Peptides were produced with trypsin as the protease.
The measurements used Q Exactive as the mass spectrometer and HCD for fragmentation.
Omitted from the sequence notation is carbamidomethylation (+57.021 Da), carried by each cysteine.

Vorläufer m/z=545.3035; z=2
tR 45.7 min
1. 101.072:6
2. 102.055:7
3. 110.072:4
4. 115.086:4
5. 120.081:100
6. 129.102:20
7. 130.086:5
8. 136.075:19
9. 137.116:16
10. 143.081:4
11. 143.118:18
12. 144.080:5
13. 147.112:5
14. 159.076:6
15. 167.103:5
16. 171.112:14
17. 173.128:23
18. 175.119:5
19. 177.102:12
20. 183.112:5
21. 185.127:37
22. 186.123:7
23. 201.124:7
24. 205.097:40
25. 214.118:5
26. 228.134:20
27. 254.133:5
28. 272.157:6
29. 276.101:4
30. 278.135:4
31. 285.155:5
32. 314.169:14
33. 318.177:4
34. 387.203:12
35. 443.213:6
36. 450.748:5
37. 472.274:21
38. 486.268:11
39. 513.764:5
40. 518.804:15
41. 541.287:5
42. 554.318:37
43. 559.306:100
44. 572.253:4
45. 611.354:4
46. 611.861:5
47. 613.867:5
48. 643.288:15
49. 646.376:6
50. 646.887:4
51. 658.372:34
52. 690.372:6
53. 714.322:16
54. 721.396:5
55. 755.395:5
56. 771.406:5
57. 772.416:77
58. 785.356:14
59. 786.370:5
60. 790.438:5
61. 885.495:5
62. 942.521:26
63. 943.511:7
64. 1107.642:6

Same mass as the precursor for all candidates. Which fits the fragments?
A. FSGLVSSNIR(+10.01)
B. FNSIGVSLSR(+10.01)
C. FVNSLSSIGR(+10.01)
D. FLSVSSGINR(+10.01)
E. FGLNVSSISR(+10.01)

The answer is E.

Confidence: 90%
Peak labels: 120.081: immonium F | 143.118: internal GL-CO | 171.112: internal GL | 173.128: internal SI-CO | 177.102: a_2 | 183.112: internal SI-H2O | 185.127: y_1 | 186.123: internal NV-CO | 201.124: internal SI | 205.097: b_2 | 214.118: internal NV | 228.134: internal LN | 272.157: y_2 | 285.155: internal GLN | 318.177: b_3 | 472.274: y_4 | 559.306: y_5 | 658.372: y_6 | 755.395: y_7-NH3 | 772.416: y_7 | 885.495: y_8 | 942.521: y_9